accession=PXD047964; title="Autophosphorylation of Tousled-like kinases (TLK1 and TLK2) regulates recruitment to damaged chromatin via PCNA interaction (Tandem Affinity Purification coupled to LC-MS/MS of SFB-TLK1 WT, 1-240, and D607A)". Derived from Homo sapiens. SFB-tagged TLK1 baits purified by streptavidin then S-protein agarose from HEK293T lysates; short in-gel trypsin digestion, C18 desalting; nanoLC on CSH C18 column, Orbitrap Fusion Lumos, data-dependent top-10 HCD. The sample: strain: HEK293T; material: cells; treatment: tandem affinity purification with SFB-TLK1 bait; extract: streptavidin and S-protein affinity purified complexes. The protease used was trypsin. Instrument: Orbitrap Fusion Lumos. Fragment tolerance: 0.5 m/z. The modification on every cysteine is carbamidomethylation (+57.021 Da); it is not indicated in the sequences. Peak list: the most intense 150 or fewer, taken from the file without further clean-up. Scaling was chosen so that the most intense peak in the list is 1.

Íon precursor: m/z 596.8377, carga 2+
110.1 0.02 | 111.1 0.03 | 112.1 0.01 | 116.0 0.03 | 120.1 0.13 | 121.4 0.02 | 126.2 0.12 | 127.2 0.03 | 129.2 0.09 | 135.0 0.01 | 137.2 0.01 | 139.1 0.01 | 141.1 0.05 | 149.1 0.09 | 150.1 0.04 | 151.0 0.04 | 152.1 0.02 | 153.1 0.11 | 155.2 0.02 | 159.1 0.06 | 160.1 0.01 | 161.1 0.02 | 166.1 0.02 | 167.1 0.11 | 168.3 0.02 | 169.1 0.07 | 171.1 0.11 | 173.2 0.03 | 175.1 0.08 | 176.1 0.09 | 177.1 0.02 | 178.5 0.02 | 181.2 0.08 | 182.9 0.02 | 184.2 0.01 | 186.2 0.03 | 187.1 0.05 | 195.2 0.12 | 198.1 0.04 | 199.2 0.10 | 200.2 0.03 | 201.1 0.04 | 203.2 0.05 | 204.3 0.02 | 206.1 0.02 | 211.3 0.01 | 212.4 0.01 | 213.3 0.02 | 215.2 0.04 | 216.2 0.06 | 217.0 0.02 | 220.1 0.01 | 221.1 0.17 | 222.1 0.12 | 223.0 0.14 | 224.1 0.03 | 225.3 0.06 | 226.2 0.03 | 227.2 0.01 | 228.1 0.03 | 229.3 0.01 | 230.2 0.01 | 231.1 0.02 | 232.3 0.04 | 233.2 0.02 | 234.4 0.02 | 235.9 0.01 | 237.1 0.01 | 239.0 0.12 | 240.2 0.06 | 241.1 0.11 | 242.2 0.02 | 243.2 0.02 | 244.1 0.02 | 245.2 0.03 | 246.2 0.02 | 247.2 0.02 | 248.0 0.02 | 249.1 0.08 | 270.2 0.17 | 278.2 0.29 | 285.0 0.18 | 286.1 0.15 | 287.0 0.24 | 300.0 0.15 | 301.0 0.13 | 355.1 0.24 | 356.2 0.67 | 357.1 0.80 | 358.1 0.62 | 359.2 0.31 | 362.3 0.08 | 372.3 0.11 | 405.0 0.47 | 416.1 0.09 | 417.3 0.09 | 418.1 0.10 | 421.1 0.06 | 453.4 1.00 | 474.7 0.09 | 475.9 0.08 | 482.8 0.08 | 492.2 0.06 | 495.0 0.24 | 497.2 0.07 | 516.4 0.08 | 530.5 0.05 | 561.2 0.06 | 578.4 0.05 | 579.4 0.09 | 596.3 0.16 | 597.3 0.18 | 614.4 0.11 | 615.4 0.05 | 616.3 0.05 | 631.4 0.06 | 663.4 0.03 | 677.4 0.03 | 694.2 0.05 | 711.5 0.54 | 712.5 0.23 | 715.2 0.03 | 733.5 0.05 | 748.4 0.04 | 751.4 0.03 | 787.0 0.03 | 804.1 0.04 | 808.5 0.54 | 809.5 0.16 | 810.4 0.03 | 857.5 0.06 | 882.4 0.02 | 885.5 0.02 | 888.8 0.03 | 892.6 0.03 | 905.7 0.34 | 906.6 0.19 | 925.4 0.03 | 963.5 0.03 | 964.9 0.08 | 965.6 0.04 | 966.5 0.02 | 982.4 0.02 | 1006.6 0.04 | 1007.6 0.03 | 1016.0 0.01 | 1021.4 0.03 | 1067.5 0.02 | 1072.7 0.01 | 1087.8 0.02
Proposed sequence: VSTPPPPGTAIR
Match confidence: confident
Other possibilities: nothing close
PTMs: none
Molecular formula: C53H89N15O16
Calculated mass: 1191.6612 Da
Precursor mass error: -0.3 ppm
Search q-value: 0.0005
Protein: Tumor protein p73 (TP73, O15350)
Position in protein: 165-176
Protein's organism: Homo sapiens
Measured neutral mass: 1191.661 Da
Order not fixed by the main ion series: V1-S2, P7-G8, T9-I11
Labelled peaks:
- 453.4: y9^2
- 356.2: y7^2
- 808.5: y8
- 711.5: y7
- 405.0: y8^2
- 905.7: y9
- 712.5: y7 13C
- 906.6: y9 13C
- 270.2: b3-H2O or y2-H2O
- 809.5: y8 13C
- 614.4: y6
- 579.4: b6
- 175.1: y1
- 169.1: b2-H2O
- 187.1: b2
- 615.4: y6 13C
- 733.5: b8
- 1006.6: y10
- 1007.6: y10 13C